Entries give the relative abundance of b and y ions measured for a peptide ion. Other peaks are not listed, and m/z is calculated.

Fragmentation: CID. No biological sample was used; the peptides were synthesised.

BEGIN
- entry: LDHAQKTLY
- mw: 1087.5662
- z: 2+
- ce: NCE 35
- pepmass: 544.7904
# m/z;Abundance;label
182.081;8;y1
295.165;9;y2
326.687;3;y5^2
347.188;4;b6^2
366.177;14;b3
396.213;2;y3
397.711;10;b7^2
430.735;77;y7^2
437.214;11;b4
454.253;100;b8^2
488.248;10;y8^2
524.308;9;y4
565.273;18;b5
652.366;11;y5
693.368;19;b6
723.404;16;y6
794.416;10;b7
860.462;3;y7
907.500;13;b8
END

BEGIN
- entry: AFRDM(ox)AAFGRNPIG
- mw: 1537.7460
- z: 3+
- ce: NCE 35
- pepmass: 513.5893
# m/z;Abundance;label
286.176;3;y3
354.660;5;b6^2
380.709;16;y7^2
390.179;45;b7^2
400.219;3;y4
416.227;3;y8^2
463.713;29;b8^2
492.224;5;b9^2
570.274;3;b10^2
613.342;16;y6
627.296;100;b11^2
675.822;5;b12^2
708.313;3;b6
732.364;3;b13^2
760.410;26;y7
779.350;8;b7
END

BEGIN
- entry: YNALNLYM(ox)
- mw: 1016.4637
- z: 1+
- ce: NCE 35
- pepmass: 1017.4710
# m/z;Abundance;label
329.117;18;y2
349.151;7;b3
442.201;15;y3
462.235;10;b4
556.244;38;y4
576.278;25;b5
669.328;18;y5
689.362;83;b6
740.365;26;y6
852.425;100;b7
854.408;3;y7
END

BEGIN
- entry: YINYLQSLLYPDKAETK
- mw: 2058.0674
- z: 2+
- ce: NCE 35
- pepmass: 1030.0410
# m/z;Abundance;label
377.203;2;y3
391.198;12;b3
448.240;7;y4
554.261;12;b4
576.335;25;y5
589.327;2;y10^2
632.843;2;y11^2
667.345;9;b5
691.362;6;y6
696.872;3;y12^2
753.414;6;y13^2
788.415;100;y7
795.404;7;b6
806.424;1;b13^2
834.946;12;y14^2
841.943;3;b14^2
882.436;9;b7
891.967;30;y15^2
906.464;3;b15^2
948.509;5;y16^2
951.478;88;y8
956.988;7;b16^2
995.520;16;b8
1064.562;57;y9
1108.604;20;b9
1177.646;23;y10
1264.678;53;y11
1271.667;21;b10
1392.737;32;y12
1483.747;3;b12
1505.821;23;y13
1668.884;5;y14
1682.879;8;b14
1782.927;2;y15
1811.921;29;b15
1912.969;5;b16
END

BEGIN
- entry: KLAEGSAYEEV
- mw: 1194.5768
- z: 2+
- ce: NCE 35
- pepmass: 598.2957
# m/z;Abundance;label
242.186;2;b2
247.129;10;y2
313.223;6;b3
376.171;7;y3
442.266;12;b4
475.235;9;b9^2
499.287;10;b5
539.235;10;y4
539.756;100;b10^2
586.320;9;b6
610.272;3;y5
657.357;17;b7
697.304;2;y6
754.325;9;y7
820.420;31;b8
883.368;9;y8
949.463;50;b9
954.405;5;y9
1078.505;36;b10
END

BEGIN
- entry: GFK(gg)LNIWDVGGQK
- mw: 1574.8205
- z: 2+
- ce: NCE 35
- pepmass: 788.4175
# m/z;Abundance;label
275.171;1;y2
302.158;2;y6^2
332.193;7;y3
389.214;35;y4
394.227;1;b6^2
395.198;2;y7^2
447.235;53;b3
487.266;3;b7^2
488.283;55;y5
508.762;3;y9^2
544.780;2;b8^2
560.319;54;b4
565.304;4;y10^2
594.314;3;b9^2
603.310;53;y6
622.825;4;b10^2
651.336;4;b11^2
674.362;44;b5
686.373;72;y11^2
715.365;14;b12^2
759.907;34;y12^2
902.473;39;y8
973.525;27;b7
1016.516;100;y9
1088.552;20;b8
1129.600;100;y10
1187.621;32;b9
1244.642;7;b10
1301.664;3;b11
1371.738;4;y11
1429.722;9;b12
END

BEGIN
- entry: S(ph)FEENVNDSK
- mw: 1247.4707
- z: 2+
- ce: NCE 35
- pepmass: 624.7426
# m/z;Abundance;label
234.145;29;y2
315.074;22;b2
338.667;2;y6^2
349.172;28;y3
403.188;4;y7^2
444.117;52;b3
463.215;100;y4
467.709;14;y8^2
541.243;6;y9^2
562.283;32;y5
573.159;31;b4
676.326;73;y6
687.202;12;b5
786.271;44;b6
805.369;90;y7
900.313;12;b7
934.411;40;y8
1015.340;12;b8
1102.372;2;b9
END

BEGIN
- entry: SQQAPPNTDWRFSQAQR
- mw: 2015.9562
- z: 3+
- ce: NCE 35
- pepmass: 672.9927
# m/z;Abundance;label
216.098;4;b2
344.156;5;b3
415.194;12;b4
539.781;6;y8^2
647.818;1;y10^2
753.366;3;y12^2
801.892;100;y13^2
837.411;34;y14^2
901.440;49;y15^2
END

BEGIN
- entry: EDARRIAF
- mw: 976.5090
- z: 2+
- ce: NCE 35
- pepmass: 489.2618
# m/z;Abundance;label
166.086;3;y1
237.123;1;y2
314.662;1;b5^2
367.227;100;y6^2
371.204;1;b6^2
406.722;5;b7^2
424.741;8;y7^2
472.215;2;b4
END